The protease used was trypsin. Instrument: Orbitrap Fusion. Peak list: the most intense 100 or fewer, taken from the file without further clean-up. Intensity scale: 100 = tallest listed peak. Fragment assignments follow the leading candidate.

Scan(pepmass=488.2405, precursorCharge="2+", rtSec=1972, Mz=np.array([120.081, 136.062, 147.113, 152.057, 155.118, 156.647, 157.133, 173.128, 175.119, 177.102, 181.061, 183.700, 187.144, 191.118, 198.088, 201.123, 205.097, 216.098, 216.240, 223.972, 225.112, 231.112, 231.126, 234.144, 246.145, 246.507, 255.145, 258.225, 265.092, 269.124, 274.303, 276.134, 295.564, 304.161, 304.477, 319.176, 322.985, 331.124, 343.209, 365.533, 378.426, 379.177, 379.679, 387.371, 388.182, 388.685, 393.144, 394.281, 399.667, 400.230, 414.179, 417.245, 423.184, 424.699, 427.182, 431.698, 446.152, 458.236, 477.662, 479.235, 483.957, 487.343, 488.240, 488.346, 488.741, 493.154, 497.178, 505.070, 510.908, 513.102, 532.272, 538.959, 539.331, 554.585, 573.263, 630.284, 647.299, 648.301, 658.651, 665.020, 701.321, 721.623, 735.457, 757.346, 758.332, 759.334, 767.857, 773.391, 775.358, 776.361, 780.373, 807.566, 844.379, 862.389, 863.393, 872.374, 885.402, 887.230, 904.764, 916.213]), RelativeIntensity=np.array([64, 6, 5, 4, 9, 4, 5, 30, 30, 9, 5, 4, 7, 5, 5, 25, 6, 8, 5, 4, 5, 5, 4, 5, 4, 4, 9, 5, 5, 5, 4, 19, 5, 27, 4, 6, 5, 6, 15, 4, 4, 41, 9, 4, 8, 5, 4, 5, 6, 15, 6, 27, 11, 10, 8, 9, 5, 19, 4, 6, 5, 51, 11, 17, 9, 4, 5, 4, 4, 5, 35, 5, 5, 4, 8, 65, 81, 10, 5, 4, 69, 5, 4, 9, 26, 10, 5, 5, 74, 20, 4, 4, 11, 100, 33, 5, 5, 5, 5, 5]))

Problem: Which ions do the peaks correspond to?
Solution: 175.119: y1 +R, 304.161: y2 +E, 417.245: y3 +I, 532.272: y4 +D, 647.299: y5 +D, 775.358: y6 +Q, 388.182: y6^2, 862.389: y7 +S, 431.698: y7^2, 201.123: b2 +LS, 757.346: y6-H2O, 758.332: y6-NH3, 379.177: y6-H2O^2, 844.379: y7-H2O, 423.184: y7-NH3^2, 427.182: b4-NH3, 173.128: a2, 479.235: p-H2O^2, 488.240: p^2, 198.088: int. SQ-H2O, 216.098: int. SQ, 331.124: int. SQD, 446.152: int. SQDD, 379.679: y6-H2O^2 13C, 388.685: y6^2 13C, 488.741: p^2 13C, 648.301: y5 13C, 759.334: y6-NH3 13C, 776.361: y6 13C, 863.393: y7 13C

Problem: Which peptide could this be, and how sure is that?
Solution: LSQDDIER
Assignment confidence: 99%

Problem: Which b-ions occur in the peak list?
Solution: b2.